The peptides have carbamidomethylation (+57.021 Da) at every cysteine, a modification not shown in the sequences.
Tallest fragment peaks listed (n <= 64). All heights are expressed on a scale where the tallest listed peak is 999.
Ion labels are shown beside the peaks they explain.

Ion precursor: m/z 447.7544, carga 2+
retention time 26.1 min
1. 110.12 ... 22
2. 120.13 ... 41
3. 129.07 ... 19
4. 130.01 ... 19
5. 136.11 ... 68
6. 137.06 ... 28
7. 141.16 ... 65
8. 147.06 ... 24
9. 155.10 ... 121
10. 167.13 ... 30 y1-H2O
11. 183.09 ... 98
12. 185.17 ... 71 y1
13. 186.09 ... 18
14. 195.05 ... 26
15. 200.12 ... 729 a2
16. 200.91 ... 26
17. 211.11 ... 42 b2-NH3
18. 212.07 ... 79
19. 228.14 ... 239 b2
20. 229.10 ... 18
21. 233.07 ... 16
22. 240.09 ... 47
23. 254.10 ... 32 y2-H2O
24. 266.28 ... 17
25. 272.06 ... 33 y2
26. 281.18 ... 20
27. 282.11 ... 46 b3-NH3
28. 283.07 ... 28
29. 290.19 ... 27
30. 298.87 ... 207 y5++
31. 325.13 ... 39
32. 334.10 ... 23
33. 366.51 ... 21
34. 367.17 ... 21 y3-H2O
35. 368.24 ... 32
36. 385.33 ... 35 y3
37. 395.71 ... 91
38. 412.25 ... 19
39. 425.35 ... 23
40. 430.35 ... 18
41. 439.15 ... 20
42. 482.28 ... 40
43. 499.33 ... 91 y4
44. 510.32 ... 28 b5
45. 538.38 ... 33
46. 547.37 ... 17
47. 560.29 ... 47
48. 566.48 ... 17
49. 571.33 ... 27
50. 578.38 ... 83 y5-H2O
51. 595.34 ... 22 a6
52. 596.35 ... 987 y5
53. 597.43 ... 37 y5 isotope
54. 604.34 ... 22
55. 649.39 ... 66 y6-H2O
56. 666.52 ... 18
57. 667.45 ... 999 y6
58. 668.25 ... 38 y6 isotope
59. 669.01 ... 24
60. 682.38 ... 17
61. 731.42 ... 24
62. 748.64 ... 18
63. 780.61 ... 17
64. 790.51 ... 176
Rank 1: NIAPNISR[Label:13C(6)15N(4)] (confidence 99%)
PTMs: a heavy SILAC label on R8; Mass error: -1.8 ppm; Bond coverage: 6 of 7; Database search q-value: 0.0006; Protein: Serrate RNA effector molecule homolog (SRRT, Q9BXP5); Residues: 427-434; Organism: Homo sapiens; Precursor neutral mass: 893.494 Da

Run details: Taxon: Homo sapiens. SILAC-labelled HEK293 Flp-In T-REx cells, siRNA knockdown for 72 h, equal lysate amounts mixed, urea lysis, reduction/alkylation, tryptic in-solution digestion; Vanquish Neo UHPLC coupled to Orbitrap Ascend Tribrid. Digest: trypsin. The spectra come from Orbitrap Ascend, and fragmentation was by HCD. Fragments were measured at unit resolution, so match them within 0.5 m/z.